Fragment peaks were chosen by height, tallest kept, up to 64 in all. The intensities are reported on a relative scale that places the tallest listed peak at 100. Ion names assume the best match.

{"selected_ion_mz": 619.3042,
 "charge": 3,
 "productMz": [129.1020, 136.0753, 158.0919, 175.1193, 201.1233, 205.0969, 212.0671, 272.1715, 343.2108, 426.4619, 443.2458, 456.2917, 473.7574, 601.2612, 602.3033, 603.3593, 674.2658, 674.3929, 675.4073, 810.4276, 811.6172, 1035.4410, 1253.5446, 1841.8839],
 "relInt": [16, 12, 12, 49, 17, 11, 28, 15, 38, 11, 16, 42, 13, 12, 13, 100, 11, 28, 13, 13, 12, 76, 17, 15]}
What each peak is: 603.3593 = y(5), 1035.4410 = b(10), 175.1193 = y(1), 456.2917 = y(4), 343.2108 = y(3), 674.3929 = y(6), 1253.5446 = b(12), 272.1715 = y(2), 158.0919 = y(1)-17
First choice: LADHPDEAADFAFLAPR, 0.90
Chemical formula: C84H122N22O26
Monoisotopic mass: 1854.8901 Da
Share of listed intensity explained: 64%
Bonds covered: 7 of 16
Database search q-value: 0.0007
Protein match: Probable non-ribosomal peptide synthetase (PA3327, Q9HYR8)
Protein's organism: Pseudomonas aeruginosa
Precursor neutral mass: 1854.891 Da

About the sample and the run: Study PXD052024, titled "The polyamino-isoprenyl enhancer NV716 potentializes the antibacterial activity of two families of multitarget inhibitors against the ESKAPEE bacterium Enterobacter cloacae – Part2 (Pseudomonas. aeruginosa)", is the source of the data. Taxonomy: Pseudomonas aeruginosa BWHPSA046. Recorded for this sample: strain: PAO1; material: total cell lysate; extract: streptavidin enrichment of desthiobiotin-clicked proteins. Digestion of the proteins employed trypsin. MS used: Q Exactive Plus. These are deconvoluted peaks, so an ion of higher charge, the precursor included, can appear at its 1+ m/z.